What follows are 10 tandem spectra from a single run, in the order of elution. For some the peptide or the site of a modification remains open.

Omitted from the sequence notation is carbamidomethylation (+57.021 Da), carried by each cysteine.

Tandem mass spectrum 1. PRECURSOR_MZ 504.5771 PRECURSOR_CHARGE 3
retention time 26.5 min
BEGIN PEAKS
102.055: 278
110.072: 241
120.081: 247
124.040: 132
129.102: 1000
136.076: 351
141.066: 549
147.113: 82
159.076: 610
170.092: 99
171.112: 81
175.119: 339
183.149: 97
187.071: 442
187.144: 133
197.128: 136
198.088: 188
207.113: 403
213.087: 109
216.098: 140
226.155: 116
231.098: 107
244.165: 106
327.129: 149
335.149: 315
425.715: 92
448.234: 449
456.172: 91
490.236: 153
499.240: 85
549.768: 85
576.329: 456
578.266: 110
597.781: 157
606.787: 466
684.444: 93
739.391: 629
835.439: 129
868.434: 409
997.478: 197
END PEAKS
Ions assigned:
y(1) 175.119
y(2) 335.149
y(3) 448.234
y(4) 576.329
y(5) 739.391
y(6) 868.434
y(7) 997.478
y(7)^2 499.240
y(8)^2 549.768
y(10)^2 606.787
b(2) 187.071
y(6)-H2O^2 425.715
y(7)-H2O^2 490.236
y(10)-H2O^2 597.781
a(2) 159.076
IG internal 171.112
GGT-H2O internal 198.088
TE-H2O internal 213.087
GGT internal 216.098
TE internal 231.098
imm. E 102.055
imm. Y 136.076
Peptide: GEIGGTEEYKICR
P(correct): 99%

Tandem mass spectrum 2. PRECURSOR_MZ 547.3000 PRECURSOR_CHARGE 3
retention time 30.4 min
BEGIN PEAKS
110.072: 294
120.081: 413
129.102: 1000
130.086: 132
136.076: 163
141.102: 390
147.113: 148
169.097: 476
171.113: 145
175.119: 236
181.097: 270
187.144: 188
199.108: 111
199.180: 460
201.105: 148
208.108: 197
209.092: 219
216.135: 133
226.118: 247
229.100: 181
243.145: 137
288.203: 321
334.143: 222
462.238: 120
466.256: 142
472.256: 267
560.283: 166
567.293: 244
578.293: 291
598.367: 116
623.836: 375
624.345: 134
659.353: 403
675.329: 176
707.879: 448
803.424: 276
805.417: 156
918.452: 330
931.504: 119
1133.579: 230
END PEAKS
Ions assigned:
y(3) 334.143
y(4) 462.238
y(9) 931.504
y(9)^2 466.256
b(2) 226.118
b(2)-H2O 208.108
b(2)-NH3 209.092
b(6)-H2O 578.293
b(9)-H2O 805.417
Peptide: QPAPTTIGGLNKKPMS
P(correct): 90%
Likely also present: ILPALSKDKEEEIR, 3+, precursor 547.65. Ions: y(1) 175.119, y(2) 288.203, y(5) 675.329, y(6) 803.424, y(7) 918.452, y(9) 1133.579

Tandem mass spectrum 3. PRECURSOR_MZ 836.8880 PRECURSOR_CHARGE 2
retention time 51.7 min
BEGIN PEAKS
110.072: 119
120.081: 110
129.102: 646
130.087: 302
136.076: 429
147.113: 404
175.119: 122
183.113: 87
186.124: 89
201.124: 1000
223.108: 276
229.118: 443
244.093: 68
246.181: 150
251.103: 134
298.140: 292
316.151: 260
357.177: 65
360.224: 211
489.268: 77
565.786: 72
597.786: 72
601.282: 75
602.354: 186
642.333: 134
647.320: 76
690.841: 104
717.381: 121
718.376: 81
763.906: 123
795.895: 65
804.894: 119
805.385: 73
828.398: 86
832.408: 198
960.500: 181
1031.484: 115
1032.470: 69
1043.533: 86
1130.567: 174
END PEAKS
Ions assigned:
y(1) 147.113
y(2) 246.181
y(3) 360.224
y(4) 489.268
y(5) 602.354
y(6) 717.381
y(7) 832.408
y(8) 960.500
y(10)^2 597.786
b(2) 229.118
b(3) 316.151
y(1)-H2O 129.102
y(1)-NH3 130.087
y(9)-CH4SO 1043.533
y(10)-CH4SO 1130.567
y(10)-CH4SO^2 565.786
b(3)-H2O 298.140
a(2) 201.124
prec-CH4SO^2 804.894
SY-CO internal 223.108
EN internal 244.093
SY internal 251.103
LEN internal 357.177
imm. Y 136.076
Peptide: DLSYSM[Oxidation]KDDLENVK
P(correct): 99%

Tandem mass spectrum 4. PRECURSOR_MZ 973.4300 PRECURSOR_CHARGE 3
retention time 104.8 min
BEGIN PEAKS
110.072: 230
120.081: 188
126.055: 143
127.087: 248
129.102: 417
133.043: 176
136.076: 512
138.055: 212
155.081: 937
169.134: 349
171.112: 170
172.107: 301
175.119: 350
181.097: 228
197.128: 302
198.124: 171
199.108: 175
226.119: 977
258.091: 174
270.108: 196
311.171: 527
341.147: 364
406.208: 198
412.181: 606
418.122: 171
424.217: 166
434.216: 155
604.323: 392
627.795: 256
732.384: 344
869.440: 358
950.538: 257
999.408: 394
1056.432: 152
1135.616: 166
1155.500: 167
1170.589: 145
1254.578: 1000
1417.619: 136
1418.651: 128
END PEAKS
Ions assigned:
y(1) 175.119
y(3) 434.216
y(5) 604.323
y(6) 732.384
y(7) 869.440
y(10) 1254.578
y(10)^2 627.795
y(15)^2 999.408
y(16)^2 1056.432
b(4) 341.147
b(5) 412.181
PG-CO internal 127.087
PG internal 155.081
PV-CO internal 169.134
GI internal 171.112
PT-H2O internal 181.097
PV internal 197.128
PT internal 199.108
PGA internal 226.119
PC internal 258.091
DPG internal 270.108
PVN internal 311.171
PCC internal 418.122
PGAPT internal 424.217
imm. H 110.072
imm. C(cam) 133.043
imm. Y 136.076
Peptide: ADPGAPTPVNPCCYYPCQHQGICVR with an M+1 precursor
P(correct): 90%

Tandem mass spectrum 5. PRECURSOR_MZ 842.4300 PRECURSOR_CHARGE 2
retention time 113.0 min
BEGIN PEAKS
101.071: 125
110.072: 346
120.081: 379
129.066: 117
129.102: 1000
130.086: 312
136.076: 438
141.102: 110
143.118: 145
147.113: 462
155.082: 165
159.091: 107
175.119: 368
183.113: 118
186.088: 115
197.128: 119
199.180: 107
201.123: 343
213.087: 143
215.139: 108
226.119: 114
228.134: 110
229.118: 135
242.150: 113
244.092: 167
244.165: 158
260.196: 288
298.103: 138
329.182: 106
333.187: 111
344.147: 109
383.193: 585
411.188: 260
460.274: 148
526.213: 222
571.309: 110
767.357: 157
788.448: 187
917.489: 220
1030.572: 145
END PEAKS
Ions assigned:
y(1) 147.113
y(2) 260.196
y(4) 460.274
y(7) 788.448
y(8) 917.489
y(9) 1030.572
b(3) 298.103
b(4) 411.188
b(5) 526.213
b(7) 767.357
y(1)-H2O 129.102
y(1)-NH3 130.086
y(10)-NH3^2 571.309
a(2) 155.082
a(4) 383.193
AEK internal 329.182
DID internal 344.147
imm. Q 101.071
Peptide: [Gln->pyro-Glu]-QADIDQLEAEKAELK
P(correct): 99%

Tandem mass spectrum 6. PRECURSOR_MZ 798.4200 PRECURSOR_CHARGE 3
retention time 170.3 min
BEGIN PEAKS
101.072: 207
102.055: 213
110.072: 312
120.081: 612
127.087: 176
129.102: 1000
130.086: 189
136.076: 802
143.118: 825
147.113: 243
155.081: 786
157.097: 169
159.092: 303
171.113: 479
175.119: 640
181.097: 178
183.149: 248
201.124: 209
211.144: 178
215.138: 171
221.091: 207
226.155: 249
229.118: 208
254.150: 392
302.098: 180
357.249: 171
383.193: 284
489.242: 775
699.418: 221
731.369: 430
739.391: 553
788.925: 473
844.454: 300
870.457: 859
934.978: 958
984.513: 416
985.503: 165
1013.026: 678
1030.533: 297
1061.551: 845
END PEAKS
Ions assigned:
y(1) 175.119
y(4) 489.242
y(12)^2 739.391
y(13)^2 788.925
y(14)^2 870.457
y(15)^2 934.978
y(16)^2 984.513
y(17)^2 1013.026
y(18)^2 1061.551
b(2) 171.113
b(3)-H2O 254.150
a(2) 143.118
PG-CO internal 127.087
GV-CO internal 129.102
PG internal 155.081
GV internal 157.097
VE-CO internal 201.124
LT internal 215.138
VE internal 229.118
PGVE internal 383.193
imm. Q 101.072
imm. E 102.055
imm. Y 136.076
Peptide: GLTPGVEYVYTIQVLRDGQER
P(correct): 99%

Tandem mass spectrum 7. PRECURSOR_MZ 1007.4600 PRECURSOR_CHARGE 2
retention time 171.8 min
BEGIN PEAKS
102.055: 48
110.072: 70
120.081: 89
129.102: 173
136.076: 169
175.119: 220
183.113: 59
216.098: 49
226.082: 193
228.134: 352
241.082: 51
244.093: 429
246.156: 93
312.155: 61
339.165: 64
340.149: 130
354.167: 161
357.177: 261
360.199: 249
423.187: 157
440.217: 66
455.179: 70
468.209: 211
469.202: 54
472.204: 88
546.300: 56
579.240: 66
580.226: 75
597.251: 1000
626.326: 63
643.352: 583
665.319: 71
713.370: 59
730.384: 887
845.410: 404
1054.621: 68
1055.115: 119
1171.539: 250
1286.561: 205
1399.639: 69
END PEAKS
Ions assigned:
y(1) 175.119
y(2) 246.156
y(3) 360.199
y(5) 546.300
y(6) 643.352
y(7) 730.384
y(8) 845.410
y(10) 1171.539
y(11) 1286.561
y(12) 1399.639
y(6)-NH3 626.326
b(2)-H2O 241.082
b(3)-H2O 354.167
b(4)-H2O 468.209
b(5)-H2O 597.251
a(1) 102.055
NE-CO internal 216.098
NE-H2O internal 226.082
LN internal 228.134
NE internal 244.093
ELN-H2O internal 339.165
ELN internal 357.177
NELD internal 472.204
imm. Y 136.076
Peptide: Q[Deamidated]ELNELDYYDSPSVNAR
P(correct): 40%
Also possible: QELN[Deamidated]ELDYYDSPSVNAR (prob. 30%); QELNELDYYDSPSVNAR with an M+1 precursor (prob. 25%)

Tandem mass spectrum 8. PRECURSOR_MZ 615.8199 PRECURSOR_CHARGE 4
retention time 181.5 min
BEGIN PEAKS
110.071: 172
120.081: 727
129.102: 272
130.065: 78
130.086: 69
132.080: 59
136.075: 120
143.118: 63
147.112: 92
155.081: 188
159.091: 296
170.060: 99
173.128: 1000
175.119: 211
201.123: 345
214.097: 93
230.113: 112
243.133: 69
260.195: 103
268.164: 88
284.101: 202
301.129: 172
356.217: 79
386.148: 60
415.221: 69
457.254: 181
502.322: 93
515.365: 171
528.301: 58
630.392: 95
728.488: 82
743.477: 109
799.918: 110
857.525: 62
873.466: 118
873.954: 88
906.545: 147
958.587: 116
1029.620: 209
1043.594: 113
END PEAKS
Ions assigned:
y(1) 175.119
y(4) 515.365
y(5) 630.392
y(6) 743.477
y(7) 906.545
y(8) 1043.594
y(13)^2 799.918
b(2) 301.129
b(2)-NH3 284.101
PG internal 155.081
PGI internal 268.164
imm. H 110.071
imm. F 120.081
imm. Y 136.075
imm. W 159.091
Peptide: WNFPGIFGNQQQHYLDVIKR
P(correct): 90%

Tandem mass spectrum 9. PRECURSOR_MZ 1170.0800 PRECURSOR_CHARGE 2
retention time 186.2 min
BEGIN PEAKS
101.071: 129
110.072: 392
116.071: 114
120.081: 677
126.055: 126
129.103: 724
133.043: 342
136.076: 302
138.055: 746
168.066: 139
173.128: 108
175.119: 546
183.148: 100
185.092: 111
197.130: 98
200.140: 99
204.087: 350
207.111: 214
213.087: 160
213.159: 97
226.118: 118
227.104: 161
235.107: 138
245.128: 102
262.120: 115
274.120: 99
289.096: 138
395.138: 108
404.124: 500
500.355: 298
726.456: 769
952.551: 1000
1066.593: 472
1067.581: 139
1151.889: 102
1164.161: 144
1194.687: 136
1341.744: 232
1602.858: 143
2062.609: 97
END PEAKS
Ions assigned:
y(1) 175.119
y(4) 500.355
y(6) 726.456
y(8) 952.551
y(9) 1066.593
y(10) 1194.687
y(11) 1341.744
y(14) 1602.858
b(2) 235.107
b(3) 395.138
a(2) 207.111
LV internal 213.159
PE internal 227.104
GGF internal 262.120
CGA internal 289.096
CGAD internal 404.124
imm. F 120.081
imm. C(cam) 133.043
Peptide: SFCGADVGGFFKNPEPELLVR
P(correct): 99%

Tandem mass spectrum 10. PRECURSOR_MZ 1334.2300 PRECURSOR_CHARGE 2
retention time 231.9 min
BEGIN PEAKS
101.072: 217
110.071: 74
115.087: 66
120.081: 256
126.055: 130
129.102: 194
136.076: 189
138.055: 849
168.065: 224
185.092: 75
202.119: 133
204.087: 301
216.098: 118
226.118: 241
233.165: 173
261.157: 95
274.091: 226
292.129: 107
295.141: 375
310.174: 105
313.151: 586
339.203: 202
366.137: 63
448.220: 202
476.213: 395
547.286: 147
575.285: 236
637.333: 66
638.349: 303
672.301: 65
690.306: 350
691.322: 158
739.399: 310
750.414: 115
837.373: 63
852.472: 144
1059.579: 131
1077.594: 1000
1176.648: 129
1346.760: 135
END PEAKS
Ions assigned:
y(2) 310.174
y(6) 638.349
y(7) 739.399
y(8) 852.472
y(10) 1077.594
y(11) 1176.648
y(13) 1346.760
b(2) 261.157
y(1)-H2O 129.102
y(10)-H2O 1059.579
a(2) 233.165
TGG internal 216.098
PSQ internal 313.151
PQL internal 339.203
PSQY internal 476.213
PSQYVD internal 690.306
imm. Q 101.072
imm. F 120.081
imm. Y 136.076
Peptide: LFPSQYVDVASLGLVPQLTGGTLYK with an M+1 precursor
P(correct): 90%

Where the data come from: The sample was obtained from Homo sapiens. The sample: material: primary fibroblasts; treatment: interleukin 1-beta; extract: cytoplasmic fraction; method: Q Exactive, data-dependent, label-free. The fragments were produced by HCD.